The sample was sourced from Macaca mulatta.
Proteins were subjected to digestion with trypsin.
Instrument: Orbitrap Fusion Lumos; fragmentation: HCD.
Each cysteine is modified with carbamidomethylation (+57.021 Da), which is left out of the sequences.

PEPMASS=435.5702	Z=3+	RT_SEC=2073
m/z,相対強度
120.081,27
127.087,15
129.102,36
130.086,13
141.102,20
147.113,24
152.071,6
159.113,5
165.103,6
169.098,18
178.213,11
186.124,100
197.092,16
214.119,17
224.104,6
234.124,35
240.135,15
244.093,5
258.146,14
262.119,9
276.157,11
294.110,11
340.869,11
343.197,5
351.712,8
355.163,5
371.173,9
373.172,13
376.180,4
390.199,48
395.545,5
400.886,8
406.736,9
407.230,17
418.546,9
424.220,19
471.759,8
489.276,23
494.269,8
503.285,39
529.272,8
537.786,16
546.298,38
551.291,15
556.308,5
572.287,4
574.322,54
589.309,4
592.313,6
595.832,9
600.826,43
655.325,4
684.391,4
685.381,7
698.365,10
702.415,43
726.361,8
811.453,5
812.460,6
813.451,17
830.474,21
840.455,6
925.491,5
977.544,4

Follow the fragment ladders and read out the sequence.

The neutral mass calculated from the precursor m/z 435.5702 and charge 3+ is 1303.689 Da.

y series, read from the C-terminus, starting from water plus a proton (19.018):
y1 147.113: +128.095 = K
y2 276.157: +129.044 = E
y3 390.199: +114.042 = N
y4 503.285: +113.086 = L/I
y5 574.322: +71.037 = A
y6 702.415: +128.093 = K
y7 830.474: +128.059 = Q
y8 977.544: +147.070 = F
From: last y ion; to: whole peptide (MH+); difference: 327.15 = a stretch of undetermined residues

Reading, N- to C-terminus: [gap 327.15]FQKALNEK (unresolved stretches are given as masses). L stands for leucine or isoleucine, which have the same mass.

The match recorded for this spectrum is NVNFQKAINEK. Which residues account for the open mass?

NVN weighs 327.154, for the gap of 327.15.
Its calculated mass is 1303.688 Da, and the precursor gives 1303.689.

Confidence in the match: 99%
Explained peaks:
186.12 → a2
574.32 → y5
390.20 → y3
702.42 → y6
503.29 → y4
546.30 → y9^2
129.10 → y1-18
234.12 → int NF-28
120.08 → imm F
147.11 → y1
489.28 → y8^2
830.47 → y7
407.23 → y7-17^2
214.12 → b2
813.45 → y7-17
197.09 → b2-17
537.79 → y9-17^2
258.15 → y2-18
130.09 → y1-17
373.17 → y3-17
276.16 → y2
262.12 → int NF
406.74 → y7-18^2
595.83 → y10^2
351.71 → y6^2
812.46 → y7-18
244.09 → int NE
556.31 → y5-18
343.20 → y6-17^2
977.54 → y8